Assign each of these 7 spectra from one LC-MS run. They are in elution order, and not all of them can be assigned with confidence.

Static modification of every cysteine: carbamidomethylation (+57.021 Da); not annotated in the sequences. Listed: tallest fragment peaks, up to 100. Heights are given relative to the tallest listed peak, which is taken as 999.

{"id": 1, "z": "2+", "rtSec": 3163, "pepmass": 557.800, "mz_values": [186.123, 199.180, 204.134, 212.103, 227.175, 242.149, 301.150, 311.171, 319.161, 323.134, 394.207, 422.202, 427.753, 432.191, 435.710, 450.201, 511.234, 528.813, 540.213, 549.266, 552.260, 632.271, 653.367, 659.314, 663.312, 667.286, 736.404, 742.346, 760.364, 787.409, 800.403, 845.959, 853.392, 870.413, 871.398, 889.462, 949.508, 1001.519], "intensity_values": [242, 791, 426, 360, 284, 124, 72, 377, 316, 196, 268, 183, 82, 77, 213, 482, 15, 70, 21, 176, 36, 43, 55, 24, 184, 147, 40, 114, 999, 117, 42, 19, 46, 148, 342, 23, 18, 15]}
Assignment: LQITWDNPK - 60%
Annotated peaks: b2 242.149, y5 659.314, y6-H2O 742.346, y6 760.364, y8 1001.519

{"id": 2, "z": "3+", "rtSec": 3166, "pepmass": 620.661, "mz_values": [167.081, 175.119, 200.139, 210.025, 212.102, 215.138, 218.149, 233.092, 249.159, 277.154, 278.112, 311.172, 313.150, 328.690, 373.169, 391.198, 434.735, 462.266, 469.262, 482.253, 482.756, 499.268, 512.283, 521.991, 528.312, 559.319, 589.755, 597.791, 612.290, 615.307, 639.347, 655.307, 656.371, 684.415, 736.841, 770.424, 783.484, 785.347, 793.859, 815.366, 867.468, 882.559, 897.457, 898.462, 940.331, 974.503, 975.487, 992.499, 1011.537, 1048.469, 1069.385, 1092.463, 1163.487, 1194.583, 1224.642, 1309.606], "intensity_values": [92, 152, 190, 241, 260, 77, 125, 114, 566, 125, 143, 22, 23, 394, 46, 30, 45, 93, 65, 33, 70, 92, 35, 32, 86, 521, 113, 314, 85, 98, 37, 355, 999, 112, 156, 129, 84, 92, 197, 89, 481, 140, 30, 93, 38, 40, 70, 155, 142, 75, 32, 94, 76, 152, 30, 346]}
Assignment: no reliable match

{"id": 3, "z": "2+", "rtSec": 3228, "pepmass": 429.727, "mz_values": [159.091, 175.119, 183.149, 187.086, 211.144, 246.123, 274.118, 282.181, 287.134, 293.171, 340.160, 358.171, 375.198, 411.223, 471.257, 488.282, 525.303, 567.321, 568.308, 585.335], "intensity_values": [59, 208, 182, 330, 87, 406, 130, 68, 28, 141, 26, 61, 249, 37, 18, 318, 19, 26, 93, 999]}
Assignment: SWPLAER - 75%
Annotated peaks: imm(W) 159.091, y1 175.119, internal-PL-CO 183.149, internal-PL 211.144, a2 246.123, b2 274.118, internal-PLA 282.181, y2-NH3 287.134, y5(2+) 293.171, y3-NH3 358.171, y3 375.198, internal-PLAE 411.223, y4-NH3 471.257, y4 488.282, y5-H2O 567.321, y5-NH3 568.308, y5 585.335

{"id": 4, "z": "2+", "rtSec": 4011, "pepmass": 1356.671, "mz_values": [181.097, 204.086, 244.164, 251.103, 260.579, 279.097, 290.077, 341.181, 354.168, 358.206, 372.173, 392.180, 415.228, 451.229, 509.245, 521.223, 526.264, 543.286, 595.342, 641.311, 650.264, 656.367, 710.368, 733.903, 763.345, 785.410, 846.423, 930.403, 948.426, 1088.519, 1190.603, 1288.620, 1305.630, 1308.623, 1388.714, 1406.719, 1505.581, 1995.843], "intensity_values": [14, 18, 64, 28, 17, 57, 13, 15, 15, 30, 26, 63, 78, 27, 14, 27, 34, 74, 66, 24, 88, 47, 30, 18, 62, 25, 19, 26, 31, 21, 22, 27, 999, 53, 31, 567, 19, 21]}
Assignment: no confident match

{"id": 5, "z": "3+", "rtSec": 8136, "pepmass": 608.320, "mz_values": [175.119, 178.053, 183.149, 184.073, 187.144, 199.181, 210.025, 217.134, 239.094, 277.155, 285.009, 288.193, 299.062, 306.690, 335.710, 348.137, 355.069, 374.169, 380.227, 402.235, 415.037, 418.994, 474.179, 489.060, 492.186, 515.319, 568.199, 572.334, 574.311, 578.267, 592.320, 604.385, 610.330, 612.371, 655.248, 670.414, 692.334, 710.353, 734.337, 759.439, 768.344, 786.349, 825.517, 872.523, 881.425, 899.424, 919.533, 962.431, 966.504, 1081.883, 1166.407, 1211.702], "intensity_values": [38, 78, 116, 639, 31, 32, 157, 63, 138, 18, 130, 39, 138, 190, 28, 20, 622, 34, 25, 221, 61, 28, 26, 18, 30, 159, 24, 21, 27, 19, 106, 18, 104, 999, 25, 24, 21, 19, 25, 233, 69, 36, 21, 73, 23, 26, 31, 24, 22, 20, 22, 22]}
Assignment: no peptide assigned

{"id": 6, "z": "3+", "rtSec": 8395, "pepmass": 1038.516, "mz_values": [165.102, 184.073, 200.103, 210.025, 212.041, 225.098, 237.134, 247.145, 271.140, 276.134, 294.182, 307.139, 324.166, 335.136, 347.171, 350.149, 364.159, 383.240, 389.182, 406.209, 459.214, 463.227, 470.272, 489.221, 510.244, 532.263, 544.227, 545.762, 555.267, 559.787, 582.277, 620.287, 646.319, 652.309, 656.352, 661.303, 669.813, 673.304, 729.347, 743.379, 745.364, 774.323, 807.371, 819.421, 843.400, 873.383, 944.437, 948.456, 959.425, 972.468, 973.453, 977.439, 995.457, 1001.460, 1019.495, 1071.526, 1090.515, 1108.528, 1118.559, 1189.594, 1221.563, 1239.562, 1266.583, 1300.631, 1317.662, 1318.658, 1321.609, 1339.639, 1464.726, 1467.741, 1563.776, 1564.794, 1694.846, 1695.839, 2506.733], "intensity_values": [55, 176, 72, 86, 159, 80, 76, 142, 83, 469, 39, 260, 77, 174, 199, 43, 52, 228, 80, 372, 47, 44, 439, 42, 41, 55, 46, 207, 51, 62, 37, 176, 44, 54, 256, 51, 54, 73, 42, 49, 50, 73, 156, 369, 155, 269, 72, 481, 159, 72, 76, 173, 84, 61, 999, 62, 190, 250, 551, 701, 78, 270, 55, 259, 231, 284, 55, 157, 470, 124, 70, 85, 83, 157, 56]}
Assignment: unassigned

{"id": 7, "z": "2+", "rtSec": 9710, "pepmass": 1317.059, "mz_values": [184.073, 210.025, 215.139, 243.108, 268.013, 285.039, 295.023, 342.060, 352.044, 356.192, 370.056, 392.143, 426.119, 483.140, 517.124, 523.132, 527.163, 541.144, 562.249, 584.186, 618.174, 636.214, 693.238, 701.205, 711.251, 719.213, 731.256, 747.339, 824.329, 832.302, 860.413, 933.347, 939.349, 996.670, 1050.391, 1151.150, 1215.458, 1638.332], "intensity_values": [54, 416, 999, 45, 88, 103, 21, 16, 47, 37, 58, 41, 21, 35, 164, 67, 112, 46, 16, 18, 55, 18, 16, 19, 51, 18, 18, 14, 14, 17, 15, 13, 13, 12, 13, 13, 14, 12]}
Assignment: no reliable match

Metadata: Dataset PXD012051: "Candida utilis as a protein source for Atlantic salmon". The biological source of the sample is Salmo salar. Experimental condition: material: blood plasma. Enzymatic digestion was performed using trypsin. Instrument | Q Exactive.